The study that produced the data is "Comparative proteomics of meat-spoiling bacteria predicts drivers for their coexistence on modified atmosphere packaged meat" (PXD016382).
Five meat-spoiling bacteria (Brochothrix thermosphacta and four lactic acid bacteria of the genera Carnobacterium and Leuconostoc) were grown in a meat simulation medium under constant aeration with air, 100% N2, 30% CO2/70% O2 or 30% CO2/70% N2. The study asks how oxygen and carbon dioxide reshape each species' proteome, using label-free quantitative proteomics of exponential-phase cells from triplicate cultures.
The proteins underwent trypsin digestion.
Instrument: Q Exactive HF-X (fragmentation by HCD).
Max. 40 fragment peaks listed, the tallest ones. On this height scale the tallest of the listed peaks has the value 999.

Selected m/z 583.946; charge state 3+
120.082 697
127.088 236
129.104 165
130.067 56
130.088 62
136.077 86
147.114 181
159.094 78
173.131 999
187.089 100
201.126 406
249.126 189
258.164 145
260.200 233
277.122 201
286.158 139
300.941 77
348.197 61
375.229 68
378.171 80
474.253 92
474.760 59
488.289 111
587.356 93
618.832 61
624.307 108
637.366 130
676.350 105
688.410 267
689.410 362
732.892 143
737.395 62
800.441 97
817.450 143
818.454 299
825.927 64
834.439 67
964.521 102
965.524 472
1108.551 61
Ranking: {"AGYHM[+15.9949]WPGPLGEFSGK": "90%"}
Formula: C81H112N20O22S
Calculated monoisotopic mass: 1748.7981 Da
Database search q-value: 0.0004
Observed mass: 1748.816 Da
Residues the ladder does not order: A1-G8, G11-G15
Peak labels: 120.082 Imm-F, 147.114 y1+, 129.104 y1-H2O+, 624.307 y6+, 136.077 Imm-Y, 159.094 Imm-W, 834.439 y8+, 737.395 y7+, 130.088 y1-NH3+